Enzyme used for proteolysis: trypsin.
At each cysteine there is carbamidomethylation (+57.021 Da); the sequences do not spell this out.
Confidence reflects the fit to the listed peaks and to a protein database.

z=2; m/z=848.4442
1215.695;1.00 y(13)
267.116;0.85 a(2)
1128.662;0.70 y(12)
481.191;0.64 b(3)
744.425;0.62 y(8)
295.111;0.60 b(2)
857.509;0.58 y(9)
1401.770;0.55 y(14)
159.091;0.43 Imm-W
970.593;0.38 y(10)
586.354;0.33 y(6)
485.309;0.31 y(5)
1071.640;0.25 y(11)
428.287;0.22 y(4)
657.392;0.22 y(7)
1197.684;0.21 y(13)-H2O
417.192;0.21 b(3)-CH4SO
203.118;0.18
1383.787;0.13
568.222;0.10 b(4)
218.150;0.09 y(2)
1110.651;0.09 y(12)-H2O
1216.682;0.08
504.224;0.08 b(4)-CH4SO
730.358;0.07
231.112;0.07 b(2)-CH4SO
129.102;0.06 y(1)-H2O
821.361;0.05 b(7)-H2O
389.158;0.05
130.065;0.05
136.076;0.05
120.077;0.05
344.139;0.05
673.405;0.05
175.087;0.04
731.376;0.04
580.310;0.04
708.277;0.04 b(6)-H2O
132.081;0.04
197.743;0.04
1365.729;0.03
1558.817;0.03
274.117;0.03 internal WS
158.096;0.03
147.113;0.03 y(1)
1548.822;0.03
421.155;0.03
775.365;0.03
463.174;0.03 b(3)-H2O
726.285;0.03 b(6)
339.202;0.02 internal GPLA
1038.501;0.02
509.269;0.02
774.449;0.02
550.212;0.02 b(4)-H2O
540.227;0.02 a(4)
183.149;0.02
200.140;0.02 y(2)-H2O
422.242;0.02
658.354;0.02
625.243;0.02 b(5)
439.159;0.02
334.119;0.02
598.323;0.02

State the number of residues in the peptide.
The peptide is 16 residues long.

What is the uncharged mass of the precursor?
A neutral mass of 1694.874 Da follows from (m/z − 1.00728) × 2.

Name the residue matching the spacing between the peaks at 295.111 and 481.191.
Delta = 186.080; match: tryptophan (W) (residue mass 186.079).

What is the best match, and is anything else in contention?
M[+15.9949]FWSGTLLSATGPLAK (0.99)

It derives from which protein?
Uncharacterized protein (SMACR_04566, A0A8S9A3H8), residues 1 to 16.

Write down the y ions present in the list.
y1, y2, y4, y5, y6, y7, y8, y9, y10, y11, y12, y13 and y14.